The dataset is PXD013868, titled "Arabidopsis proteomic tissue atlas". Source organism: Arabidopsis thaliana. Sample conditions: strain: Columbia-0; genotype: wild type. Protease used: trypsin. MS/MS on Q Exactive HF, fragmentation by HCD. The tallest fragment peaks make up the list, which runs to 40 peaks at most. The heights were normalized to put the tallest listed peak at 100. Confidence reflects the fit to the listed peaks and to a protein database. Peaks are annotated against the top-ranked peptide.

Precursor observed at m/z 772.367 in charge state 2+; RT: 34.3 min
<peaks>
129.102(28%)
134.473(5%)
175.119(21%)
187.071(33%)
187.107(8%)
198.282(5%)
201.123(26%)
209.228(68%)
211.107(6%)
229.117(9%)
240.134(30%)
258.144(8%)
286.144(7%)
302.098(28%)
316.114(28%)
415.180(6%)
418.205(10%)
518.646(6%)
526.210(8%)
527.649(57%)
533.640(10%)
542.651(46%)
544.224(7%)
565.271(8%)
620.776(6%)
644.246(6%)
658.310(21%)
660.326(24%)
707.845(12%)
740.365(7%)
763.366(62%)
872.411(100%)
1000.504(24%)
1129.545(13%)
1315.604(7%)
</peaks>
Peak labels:
  175.119 y1 +R
  418.205 y3 +NE
  660.326 y5 +LE
  872.411 y7 +PD
  1000.504 y8 +K
  1129.545 y9 +E
  565.271 y9(2+)
  1315.604 y11 +GE
  658.310 y11(2+)
  707.845 y12(2+) +V
  229.117 b2 +EV
  286.144 b3 +G
  415.180 b4 +E
  544.224 b5 +E
  620.776 b11(2+)
  211.107 b2-18
  526.210 b5-18
  201.123 a2
  258.144 a3
  763.366 p-18(2+)
  187.071 int. GE
  316.114 int. GEE
Top hit: EVGEEKPDLENER 99%
Mods: none
Share of listed intensity explained: 59%
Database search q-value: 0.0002
Precursor neutral mass: 1542.719 Da
Order taken from the database: P7-D8, L9-E10